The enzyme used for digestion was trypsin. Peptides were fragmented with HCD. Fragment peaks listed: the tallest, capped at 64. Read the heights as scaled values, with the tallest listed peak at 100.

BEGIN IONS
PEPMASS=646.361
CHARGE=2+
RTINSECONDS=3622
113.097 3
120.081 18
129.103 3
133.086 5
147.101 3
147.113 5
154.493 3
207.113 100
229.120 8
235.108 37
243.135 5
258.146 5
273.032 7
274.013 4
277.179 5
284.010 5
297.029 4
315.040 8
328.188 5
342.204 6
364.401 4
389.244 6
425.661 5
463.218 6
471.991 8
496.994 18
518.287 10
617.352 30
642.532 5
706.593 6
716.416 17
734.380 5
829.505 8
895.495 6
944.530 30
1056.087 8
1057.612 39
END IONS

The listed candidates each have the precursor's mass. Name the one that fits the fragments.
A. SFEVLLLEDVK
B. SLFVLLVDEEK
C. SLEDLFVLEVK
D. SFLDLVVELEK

SFLDLVVELEK, choice D. The b and y ion matches total 6 for A, 2 for B, 1 for C and 10 for D.

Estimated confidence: 0.99
Fragment ions: 147.113 y1 | 389.244 y3 | 518.287 y4 | 617.352 y5 | 716.416 y6 | 829.505 y7 | 944.530 y8 | 1057.612 y9 | 235.108 b2 | 463.218 b4 | 129.103 y1-18 | 258.146 y2-18 | 207.113 a2 | 229.120 int LD | 243.135 int EL | 328.188 int DLV | 342.204 int LDL | 120.081 F immonium